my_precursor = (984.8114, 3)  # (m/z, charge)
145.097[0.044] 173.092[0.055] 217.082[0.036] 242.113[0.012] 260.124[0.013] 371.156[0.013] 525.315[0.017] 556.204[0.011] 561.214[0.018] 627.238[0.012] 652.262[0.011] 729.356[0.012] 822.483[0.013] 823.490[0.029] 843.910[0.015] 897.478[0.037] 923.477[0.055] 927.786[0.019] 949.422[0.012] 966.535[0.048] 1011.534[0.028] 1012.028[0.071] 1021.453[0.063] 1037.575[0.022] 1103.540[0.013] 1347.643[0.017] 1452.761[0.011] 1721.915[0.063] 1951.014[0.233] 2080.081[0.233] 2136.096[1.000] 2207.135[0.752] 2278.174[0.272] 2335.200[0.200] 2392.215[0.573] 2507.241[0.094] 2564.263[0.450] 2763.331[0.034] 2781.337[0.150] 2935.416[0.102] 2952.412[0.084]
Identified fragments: 525.315 -> y5 | 822.483 -> y8 | 966.535 -> y10 | 1037.575 -> y11 | 1721.915 -> y18 | 1951.014 -> y21 | 1011.534 -> y22 2+ | 2136.096 -> y24 | 2207.135 -> y25 | 2278.174 -> y26 | 2335.200 -> y27 | 2392.215 -> y28 | 2507.241 -> y29 | 2564.263 -> y30 | 173.092 -> b2 | 260.124 -> b3 | 561.214 -> b6 | 2763.331 -> y32-NH3 | 242.113 -> b3-H2O | 371.156 -> b4-H2O | 949.422 -> b23-H2O 2+ | 145.097 -> a2 | 2952.412 -> p | 217.082 -> internal SE
Suggested sequence: TASEGDGGAAGGAGTAGGRPMSVAGSPLSPGPVR
Match probability: 0.90
Elemental formula: C120H198N40O45S
Monoisotopic mass: 2951.4155 Da
Intensity explained: 83%
Cleavages seen: 16 of 33
From protein: Insulin receptor substrate 2 (Irs2, P81122)
Position in protein: 360-393
Neutral mass: 2951.412 Da
Order not fixed by the main ion series: T1-A2, G14-A16, G17-V23, G25-S26, P27-S29, P30-R34

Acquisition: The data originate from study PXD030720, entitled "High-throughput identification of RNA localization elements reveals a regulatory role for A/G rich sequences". The sample under study is from Mus musculus. Recorded for this sample: material: RNA pull-down eluate from differentiated neuronal cell lysate; extract: desthiobiotinylated RNA affinity purification. Protease: trypsin. The measurements were made on Q Exactive HF. Fragment m/z values are singly charged equivalents where a charge could be assigned, and as recorded otherwise.